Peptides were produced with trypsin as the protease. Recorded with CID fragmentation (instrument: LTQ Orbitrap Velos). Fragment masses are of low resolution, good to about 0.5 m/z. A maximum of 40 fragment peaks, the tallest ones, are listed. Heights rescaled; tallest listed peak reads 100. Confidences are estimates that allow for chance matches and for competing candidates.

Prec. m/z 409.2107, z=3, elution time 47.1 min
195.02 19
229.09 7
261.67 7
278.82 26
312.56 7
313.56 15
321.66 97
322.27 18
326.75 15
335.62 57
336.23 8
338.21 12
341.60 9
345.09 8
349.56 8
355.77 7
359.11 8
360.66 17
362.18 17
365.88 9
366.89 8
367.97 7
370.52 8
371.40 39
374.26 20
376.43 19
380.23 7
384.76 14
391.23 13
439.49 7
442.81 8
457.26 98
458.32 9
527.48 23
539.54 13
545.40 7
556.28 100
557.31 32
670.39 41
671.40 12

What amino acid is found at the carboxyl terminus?
That is glutamate (E).

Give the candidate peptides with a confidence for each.
DGDRLLVATHE, 0.99

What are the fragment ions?
229.09: y4(2+), 278.82: y5(2+), 335.62: b6(2+) or y6(2+), 376.43: b7-H2O(2+), 457.26: y4, 458.32: y4 iso1, 527.48: y9(2+), 556.28: y5, 670.39: b6, 671.40: b6 iso1

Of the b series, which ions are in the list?
b6.